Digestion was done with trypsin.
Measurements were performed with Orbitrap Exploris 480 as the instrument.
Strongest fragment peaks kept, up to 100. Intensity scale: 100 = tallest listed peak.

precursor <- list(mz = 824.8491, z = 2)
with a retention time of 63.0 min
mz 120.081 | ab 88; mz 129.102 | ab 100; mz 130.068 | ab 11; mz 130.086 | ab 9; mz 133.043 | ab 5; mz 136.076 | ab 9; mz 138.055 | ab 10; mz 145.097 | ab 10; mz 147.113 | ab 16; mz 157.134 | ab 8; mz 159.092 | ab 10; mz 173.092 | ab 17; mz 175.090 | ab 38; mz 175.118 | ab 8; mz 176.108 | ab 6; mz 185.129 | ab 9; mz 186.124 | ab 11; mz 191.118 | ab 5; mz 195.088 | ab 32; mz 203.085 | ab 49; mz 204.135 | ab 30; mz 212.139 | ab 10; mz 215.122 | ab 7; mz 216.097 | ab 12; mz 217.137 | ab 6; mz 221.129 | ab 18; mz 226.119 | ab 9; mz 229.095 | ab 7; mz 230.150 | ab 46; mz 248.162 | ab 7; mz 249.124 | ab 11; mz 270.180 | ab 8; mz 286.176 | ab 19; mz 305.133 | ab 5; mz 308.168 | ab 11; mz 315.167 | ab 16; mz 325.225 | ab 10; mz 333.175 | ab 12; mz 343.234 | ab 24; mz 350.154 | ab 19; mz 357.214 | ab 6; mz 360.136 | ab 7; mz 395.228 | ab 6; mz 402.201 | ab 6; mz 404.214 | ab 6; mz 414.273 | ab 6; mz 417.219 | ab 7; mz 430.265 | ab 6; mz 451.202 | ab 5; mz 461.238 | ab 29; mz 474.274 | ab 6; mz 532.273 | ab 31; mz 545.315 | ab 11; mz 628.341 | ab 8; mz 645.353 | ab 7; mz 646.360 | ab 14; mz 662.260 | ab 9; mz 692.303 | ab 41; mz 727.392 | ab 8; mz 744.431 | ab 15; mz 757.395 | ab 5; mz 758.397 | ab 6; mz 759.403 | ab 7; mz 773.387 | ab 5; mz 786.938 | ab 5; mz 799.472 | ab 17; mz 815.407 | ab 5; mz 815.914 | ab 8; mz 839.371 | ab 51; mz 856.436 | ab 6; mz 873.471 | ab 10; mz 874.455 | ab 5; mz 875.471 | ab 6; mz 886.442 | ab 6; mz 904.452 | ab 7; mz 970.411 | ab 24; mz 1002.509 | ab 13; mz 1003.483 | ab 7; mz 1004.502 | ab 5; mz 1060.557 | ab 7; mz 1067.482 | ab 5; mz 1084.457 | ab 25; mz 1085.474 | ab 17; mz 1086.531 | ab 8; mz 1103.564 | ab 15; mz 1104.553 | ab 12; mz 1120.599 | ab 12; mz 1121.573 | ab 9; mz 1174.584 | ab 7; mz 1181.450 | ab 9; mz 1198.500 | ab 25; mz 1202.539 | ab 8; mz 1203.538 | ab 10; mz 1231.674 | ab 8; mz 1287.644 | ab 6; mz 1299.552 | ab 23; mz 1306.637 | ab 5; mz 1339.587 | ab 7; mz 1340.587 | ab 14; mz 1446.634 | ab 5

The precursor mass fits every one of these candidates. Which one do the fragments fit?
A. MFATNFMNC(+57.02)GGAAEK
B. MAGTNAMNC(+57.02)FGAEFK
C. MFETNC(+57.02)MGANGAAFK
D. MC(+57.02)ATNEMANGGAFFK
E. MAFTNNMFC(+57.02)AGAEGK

Answer: E

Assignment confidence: 0.99
Fragment matches: 120.081 = F immonium, 129.102 = y1-H2O, 130.086 = y1-NH3, 133.043 = C(cam) immonium, 147.113 = y1, 175.090 = a2, 186.124 = y2-H2O, 203.085 = b2, 204.135 = y2, 315.167 = y3-H2O, 333.175 = y3, 350.154 = b3, 360.136 = internal-NNM, 404.214 = y4, 451.202 = b4, 461.238 = y5, 532.273 = y6, 662.260 = b6-NH3, 692.303 = y7, 839.371 = y8, 970.411 = y9, 1084.457 = y10, 1198.500 = y11, 1299.552 = y12